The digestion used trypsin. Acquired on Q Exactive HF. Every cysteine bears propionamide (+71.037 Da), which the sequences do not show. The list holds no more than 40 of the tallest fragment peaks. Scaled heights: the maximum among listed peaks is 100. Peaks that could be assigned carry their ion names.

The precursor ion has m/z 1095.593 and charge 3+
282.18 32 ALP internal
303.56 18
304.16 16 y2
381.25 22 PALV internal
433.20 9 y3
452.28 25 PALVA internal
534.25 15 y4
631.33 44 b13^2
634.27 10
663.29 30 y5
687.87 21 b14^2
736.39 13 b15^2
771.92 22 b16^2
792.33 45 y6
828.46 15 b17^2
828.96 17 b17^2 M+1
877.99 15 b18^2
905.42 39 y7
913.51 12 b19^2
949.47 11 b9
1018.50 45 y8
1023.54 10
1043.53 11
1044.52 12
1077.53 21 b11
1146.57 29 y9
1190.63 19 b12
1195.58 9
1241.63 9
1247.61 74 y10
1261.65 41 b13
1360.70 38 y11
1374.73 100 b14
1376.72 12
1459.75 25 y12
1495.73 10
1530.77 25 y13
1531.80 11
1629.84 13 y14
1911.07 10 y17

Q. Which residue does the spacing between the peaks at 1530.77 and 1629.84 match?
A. The interval measures 99.07 and matches valine (V), residue mass 99.07.

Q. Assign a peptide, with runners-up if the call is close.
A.
- DELLAQHAAGALALPALVAVLTQLIEETEER | high, 99%

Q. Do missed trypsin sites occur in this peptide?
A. No, none.

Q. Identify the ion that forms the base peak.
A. Ion: b14. m/z: 1374.73. Corresponds to the first 14 residues (DELLAQHAAGALAL), charge 1+.